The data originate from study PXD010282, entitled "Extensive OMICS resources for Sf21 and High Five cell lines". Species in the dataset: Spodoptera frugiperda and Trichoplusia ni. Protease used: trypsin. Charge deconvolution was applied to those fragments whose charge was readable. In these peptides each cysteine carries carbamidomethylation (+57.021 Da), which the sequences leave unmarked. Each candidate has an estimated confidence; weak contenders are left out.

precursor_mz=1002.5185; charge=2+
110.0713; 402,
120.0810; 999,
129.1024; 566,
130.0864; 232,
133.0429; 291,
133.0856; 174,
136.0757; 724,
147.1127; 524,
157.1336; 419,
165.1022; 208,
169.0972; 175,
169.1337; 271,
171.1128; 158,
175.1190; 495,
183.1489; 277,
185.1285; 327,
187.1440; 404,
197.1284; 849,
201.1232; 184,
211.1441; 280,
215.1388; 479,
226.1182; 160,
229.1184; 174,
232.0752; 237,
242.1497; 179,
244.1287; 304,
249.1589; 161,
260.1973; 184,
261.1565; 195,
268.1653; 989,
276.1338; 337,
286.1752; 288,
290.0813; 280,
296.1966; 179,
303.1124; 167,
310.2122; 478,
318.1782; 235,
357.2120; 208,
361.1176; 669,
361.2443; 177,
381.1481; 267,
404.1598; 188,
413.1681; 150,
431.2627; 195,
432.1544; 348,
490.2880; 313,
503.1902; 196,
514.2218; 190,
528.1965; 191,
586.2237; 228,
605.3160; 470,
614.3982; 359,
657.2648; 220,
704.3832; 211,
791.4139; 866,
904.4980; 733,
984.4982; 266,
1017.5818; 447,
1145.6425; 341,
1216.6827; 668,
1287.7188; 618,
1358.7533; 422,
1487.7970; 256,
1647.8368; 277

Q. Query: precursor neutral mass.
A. 2003.022 Da, i.e. (m/z − 1.00728) × 2.

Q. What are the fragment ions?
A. 129.10 (y_1-18), 130.09 (y_1-17), 133.04 (C(cam) immonium), 147.11 (y_1), 187.14 (a_2), 197.13 (b_2-18), 201.12 (LS internal), 215.14 (b_2), 226.12 (TAA-18 internal), 232.08 (AC internal), 242.15 (QI internal), 244.13 (TAA internal), 260.20 (y_2), 268.17 (b_3-18), 286.18 (b_3), 290.08 (CE internal), 303.11 (AAC internal), 357.21 (b_4), 361.12 (ACE internal), 361.24 (y_3), 404.16 (TAAC internal), 432.15 (AACE internal), 490.29 (y_4), 605.32 (y_5), 704.38 (y_6), 791.41 (y_7), 904.50 (y_8), 1017.58 (y_9), 1145.64 (y_10), 1216.68 (y_11), 1287.72 (y_12), 1358.75 (y_13), 1487.80 (y_14), 1647.84 (y_15)

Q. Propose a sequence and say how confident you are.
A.
1) ITAACEAAAQILSVDETIK, 0.99